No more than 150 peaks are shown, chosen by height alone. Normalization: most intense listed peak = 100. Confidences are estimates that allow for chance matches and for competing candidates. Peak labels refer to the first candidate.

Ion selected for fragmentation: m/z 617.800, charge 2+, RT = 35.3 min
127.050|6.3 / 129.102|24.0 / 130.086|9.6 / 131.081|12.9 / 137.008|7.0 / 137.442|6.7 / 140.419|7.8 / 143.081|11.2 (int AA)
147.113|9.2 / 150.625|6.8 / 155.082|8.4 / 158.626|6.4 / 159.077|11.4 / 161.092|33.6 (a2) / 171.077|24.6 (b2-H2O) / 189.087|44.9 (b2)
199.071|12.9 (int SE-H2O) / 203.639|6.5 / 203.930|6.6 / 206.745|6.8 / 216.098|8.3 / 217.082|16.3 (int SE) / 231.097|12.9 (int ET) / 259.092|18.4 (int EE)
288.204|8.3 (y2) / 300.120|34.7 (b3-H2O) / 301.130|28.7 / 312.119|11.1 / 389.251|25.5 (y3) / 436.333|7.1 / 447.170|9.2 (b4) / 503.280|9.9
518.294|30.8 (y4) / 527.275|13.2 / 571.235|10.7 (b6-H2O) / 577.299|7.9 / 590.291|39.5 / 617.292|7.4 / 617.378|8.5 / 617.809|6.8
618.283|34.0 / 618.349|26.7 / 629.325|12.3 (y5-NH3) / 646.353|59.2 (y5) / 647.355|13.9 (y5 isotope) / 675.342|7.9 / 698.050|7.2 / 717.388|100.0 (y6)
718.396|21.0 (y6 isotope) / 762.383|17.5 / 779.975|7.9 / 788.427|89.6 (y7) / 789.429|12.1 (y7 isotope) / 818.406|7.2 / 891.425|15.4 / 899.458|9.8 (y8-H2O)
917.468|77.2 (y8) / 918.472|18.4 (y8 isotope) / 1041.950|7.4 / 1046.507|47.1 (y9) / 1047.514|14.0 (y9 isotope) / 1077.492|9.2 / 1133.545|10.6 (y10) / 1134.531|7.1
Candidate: TSEEAAQETRL (confident)
Modified residues: none
Chemical formula: C49H83N15O22
Monoisotopic mass: 1233.5837 Da
Explained intensity: 64%
Backbone bonds with an ion: 9 of 10
Source protein: glycogenin glucosyltransferase (LOC113496976, A0A7E5VV89)
Species: Trichoplusia ni
Residues whose order the peaks leave open: R10-L11

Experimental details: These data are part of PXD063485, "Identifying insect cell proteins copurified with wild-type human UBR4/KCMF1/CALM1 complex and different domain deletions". Organism: Trichoplusia ni. Sample conditions: strain: High Five cells; material: purified recombinant human UBR4/KCMF1/CALM1 complex with copurified insect proteins; extract: HisTrap affinity and size-exclusion purification. Enzyme: trypsin. Instrument and fragmentation method: Orbitrap Exploris 480, HCD.